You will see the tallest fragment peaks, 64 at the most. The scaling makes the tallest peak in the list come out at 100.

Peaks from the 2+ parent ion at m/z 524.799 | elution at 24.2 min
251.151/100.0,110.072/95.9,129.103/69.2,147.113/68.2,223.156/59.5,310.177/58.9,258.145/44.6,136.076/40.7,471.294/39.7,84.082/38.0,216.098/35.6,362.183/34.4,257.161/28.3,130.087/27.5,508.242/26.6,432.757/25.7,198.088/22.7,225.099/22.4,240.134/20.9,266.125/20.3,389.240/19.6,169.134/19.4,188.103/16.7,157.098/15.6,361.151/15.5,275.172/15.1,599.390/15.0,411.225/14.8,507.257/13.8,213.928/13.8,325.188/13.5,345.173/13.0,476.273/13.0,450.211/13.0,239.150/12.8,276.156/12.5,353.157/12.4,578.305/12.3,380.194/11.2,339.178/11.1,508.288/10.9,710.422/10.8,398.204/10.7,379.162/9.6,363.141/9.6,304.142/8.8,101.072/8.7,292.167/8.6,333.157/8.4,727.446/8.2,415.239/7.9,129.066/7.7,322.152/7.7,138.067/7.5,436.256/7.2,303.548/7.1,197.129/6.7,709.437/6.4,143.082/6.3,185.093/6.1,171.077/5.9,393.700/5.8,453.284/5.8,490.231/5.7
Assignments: 147.113 is y1, 275.172 is y2, 471.294 is y4, 599.390 is y5, 727.446 is y6, 432.757 is y7^2+, 476.273 is y8^2+, 185.093 is b2, 322.152 is b3, 450.211 is b4, 578.305 is b5, 129.103 is y1-H2O, 130.087 is y1-NH3, 257.161 is y2-H2O, 258.145 is y2-NH3, 453.284 is y4-H2O, 710.422 is y6-NH3, 304.142 is b3-H2O, 157.098 is a2, 325.188 is int PVQ, 353.157 is int SHQ, 84.082 is imm. K-NH3, 101.072 is imm. Q, 110.072 is imm. H
Candidate: PSHQKPVQK (secure, 99%)
Mods: none; Formula: C46H77N15O13; Backbone bonds with an ion: 7 of 8; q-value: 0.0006

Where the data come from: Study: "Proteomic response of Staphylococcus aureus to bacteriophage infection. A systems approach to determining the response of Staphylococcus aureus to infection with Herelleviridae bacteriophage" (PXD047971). The sample analysed here came from Staphylococcus aureus. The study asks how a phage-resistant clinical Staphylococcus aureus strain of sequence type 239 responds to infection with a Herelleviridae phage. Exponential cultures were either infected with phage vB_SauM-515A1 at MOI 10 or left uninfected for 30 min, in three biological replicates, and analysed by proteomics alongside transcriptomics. Experimental condition: strain: SA191REV (sequence type 239); material: cells; medium: LB. Digestion enzyme: trypsin. Acquisition was done on Q Exactive HF.